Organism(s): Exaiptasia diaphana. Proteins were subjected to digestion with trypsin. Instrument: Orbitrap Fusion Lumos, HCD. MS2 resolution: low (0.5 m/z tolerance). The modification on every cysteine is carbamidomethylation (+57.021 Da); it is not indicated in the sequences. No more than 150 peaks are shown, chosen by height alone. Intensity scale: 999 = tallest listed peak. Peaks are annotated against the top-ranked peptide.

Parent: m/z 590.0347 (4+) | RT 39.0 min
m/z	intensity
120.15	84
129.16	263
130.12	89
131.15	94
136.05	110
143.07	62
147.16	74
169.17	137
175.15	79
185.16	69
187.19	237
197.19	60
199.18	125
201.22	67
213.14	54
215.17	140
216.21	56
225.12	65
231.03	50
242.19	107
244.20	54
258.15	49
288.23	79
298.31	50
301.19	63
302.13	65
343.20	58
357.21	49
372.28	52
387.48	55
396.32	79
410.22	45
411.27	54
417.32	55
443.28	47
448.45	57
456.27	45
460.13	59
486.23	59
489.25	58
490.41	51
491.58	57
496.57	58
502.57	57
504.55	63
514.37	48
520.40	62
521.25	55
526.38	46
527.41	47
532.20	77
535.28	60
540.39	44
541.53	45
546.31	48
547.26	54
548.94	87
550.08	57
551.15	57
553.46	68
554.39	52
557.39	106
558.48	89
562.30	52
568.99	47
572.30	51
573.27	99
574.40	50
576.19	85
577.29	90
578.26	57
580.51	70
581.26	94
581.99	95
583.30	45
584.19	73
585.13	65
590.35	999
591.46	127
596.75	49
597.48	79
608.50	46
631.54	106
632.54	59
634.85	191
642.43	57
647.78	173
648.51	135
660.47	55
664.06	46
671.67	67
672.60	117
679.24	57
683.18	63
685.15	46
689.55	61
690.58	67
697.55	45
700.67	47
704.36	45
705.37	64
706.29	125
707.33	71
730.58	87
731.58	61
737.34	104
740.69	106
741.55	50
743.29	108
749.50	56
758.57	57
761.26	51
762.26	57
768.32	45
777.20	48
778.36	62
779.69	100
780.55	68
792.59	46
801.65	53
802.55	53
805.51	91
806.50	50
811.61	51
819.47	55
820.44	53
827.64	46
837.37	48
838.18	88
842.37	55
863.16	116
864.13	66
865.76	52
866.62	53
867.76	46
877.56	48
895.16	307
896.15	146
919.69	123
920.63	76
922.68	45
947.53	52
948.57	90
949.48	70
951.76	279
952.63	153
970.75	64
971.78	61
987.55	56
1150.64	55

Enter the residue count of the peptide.
Length: 19 residues.

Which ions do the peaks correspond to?
- y1 +R, 175.15
- y2 +L, 288.23
- y3 +E, 417.32
- y4 +D, 532.20
- y5 +M[Oxidation], 679.24
- y6 +Y, 842.37
- y12++, 779.69
- y13++ +D, 837.37
- y14++ +D, 895.16
- y15++ +I, 951.76
- y15+++, 634.85
- y17+++ +TL, 706.29
- b2 +IQ, 242.19
- b3 +T, 343.20
- b4 +L, 456.27
- b10++, 572.30
- b13++ +DEK, 758.57
- b16+++ +YM[Oxidation]D, 647.78
- immonium Y, 136.05

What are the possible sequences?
{"IQTLIDDSEKDEKYM[Oxidation]DELR": "99%"}